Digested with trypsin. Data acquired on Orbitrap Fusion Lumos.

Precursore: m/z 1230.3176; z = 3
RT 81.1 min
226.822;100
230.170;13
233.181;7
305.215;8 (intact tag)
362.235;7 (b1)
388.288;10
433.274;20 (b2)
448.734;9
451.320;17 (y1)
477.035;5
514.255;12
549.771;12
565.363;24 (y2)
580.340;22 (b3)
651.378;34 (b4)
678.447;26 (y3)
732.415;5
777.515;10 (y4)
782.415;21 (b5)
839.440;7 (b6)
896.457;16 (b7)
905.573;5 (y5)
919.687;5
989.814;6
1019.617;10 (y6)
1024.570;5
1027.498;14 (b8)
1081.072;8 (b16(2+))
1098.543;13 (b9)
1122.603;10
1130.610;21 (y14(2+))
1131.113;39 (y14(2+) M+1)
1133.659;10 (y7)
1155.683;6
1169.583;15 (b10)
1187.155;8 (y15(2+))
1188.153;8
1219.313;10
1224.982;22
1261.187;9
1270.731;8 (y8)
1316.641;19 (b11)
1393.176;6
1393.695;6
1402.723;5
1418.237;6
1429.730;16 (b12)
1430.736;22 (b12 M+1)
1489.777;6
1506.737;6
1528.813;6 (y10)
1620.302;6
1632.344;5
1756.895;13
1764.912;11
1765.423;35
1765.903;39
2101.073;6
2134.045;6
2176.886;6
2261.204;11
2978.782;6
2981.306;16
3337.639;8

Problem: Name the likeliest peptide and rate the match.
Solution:
- (+304.21)-GAFAMGGMAAFIPSK(+304.21)DEEHNNQVLNK(+304.21) - confident

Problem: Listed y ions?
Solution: y1, y2, y3, y4, y5, y6, y7, y8, y10, y14 and y15.

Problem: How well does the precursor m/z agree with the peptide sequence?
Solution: From the calculated m/z, 1230.3180, an error of -0.4 ppm follows.